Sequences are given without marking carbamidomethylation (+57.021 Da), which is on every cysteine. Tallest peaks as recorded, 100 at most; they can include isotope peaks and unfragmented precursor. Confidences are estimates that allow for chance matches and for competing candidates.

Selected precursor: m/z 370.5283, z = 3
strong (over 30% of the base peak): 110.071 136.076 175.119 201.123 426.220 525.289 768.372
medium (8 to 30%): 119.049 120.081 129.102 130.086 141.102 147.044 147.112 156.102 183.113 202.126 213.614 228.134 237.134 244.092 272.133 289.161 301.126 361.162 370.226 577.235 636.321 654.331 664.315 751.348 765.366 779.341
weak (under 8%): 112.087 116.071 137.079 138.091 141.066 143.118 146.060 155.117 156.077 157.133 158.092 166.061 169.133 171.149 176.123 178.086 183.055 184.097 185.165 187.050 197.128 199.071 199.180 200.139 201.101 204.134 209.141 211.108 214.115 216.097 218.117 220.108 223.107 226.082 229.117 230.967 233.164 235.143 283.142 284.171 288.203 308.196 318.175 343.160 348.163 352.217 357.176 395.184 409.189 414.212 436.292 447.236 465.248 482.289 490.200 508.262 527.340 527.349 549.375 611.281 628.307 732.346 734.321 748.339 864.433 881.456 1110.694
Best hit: DLINEVHNR - firm
Modifications: none; Formula: C46H76N16O16; Bond coverage: 7 of 8; From protein: Uncharacterized protein LOC118264913 (LOC118264913, A0A9R0CY71); Species: Spodoptera frugiperda; Neutral mass: 1108.563 Da; Stretches of unproven order: D1-L2
Identified fragments:
ion	m/z
y1	175.119
y2	289.161
y3	426.220
y3 2+	213.614
y4	525.289
y5	654.331
y6	768.372
y7	881.456
b2	229.117
y1-NH3	158.092
y2-NH3	272.133
y3-NH3	409.189
y4-NH3	508.262
y5-H2O	636.321
y6-NH3	751.348
y7-NH3	864.433
b2-H2O	211.108
a2	201.123
int. IN-CO	200.139
int. VH-CO	209.141
int. NE-CO	216.097
int. NE-H2O	226.082
int. IN	228.134
int. VH	237.134
int. NE	244.092
int. NEV	343.160
int. INE	357.176
imm(H)	110.071
imm(R-NH3)	112.087
y1 isotope	176.123
a2 isotope	202.126
y3 2+ isotope	214.115

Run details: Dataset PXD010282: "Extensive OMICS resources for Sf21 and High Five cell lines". The study covers Spodoptera frugiperda and Trichoplusia ni. Experimental condition: strain: Sf21; material: cells; extract: tryptic peptides, high pH reversed-phase prefractionated; method: MaxQuant Andromeda peak list, HCD FTMS. Protease for the digest: trypsin. The peak lists were processed by MaxQuant, which moves fragments of known charge to their 1+ m/z.